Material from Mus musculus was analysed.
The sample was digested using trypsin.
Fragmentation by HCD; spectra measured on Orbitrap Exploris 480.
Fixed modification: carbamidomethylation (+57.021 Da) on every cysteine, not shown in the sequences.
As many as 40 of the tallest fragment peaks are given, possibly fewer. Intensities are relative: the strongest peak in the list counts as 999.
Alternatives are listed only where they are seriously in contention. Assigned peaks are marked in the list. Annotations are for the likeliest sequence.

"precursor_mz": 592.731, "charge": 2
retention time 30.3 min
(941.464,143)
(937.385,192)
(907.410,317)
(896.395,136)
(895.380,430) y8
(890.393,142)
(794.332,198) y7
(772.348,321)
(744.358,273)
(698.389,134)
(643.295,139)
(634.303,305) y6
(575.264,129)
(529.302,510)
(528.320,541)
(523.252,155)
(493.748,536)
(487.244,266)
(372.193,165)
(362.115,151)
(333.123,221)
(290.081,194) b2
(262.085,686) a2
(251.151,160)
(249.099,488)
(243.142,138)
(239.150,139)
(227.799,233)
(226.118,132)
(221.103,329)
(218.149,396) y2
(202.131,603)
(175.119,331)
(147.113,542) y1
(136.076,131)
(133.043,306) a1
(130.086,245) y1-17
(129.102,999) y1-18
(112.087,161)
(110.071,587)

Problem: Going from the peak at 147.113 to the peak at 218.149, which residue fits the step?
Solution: The gap is 71.036, which matches alanine (A), residue mass 71.037.

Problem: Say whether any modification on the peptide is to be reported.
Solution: No modification to report.

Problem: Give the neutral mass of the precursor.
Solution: 1183.447 Da, i.e. (m/z − 1.00728) × 2.

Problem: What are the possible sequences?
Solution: CETCGTEEAK
Probability: 0.99
Lower-ranked matches: none found

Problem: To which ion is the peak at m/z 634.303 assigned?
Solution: At m/z 634.303 the ion is y6, which denotes the last 6 residues (GTEEAK), charge 1+.

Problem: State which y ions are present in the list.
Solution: y1, y2, y6, y7 and y8.

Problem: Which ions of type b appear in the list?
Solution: b2.

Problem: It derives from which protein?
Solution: Box C/D snoRNA protein 1 (Znhit6, Q3UFB2), residues 211 to 220.